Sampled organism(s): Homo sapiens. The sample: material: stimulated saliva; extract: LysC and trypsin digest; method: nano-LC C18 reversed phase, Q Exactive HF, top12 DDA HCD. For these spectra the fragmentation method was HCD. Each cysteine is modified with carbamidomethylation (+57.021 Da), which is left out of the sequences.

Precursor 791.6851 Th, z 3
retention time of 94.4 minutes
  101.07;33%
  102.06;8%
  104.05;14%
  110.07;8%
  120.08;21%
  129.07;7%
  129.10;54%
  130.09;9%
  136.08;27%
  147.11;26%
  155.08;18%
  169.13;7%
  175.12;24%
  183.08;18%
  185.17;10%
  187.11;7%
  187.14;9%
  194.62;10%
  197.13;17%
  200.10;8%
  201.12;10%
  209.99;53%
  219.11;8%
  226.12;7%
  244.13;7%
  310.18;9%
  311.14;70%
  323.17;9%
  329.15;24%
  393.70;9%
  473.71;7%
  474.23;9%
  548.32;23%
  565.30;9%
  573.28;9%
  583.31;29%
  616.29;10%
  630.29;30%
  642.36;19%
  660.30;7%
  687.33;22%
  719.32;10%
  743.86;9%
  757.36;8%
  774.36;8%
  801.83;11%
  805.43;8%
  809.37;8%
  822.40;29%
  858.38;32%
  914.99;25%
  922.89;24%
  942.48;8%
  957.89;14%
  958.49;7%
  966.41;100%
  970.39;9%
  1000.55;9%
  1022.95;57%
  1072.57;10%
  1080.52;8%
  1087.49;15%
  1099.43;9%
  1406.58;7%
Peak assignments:
mz,ion
966.41,y15++
311.14,b3-H2O
1022.95,y16++
129.10,y1-H2O
101.07,imm. Q
858.38,y13++
136.08,imm. Y
147.11,y1
922.89,y14++
329.15,b3
183.08,b2-H2O
104.05,imm. M
957.89,y15-NH3++
801.83,y12++
201.12,internal LS
970.39,y7
130.09,y1-NH3
310.18,y2
1099.43,y8
102.06,a1
200.10,internal AQ
Candidate sequences:
1. EAQLSELRSEMECQN[Deamidated]QEYK (prob. 35%)
2. EAQLSELRSEMECQ[Deamidated]NQEYK (prob. 35%)
3. EAQLSELRSEMECQNQ[Deamidated]EYK (prob. 25%)
These differ only in where the modification sits.
Neutral mass: 2372.033 Da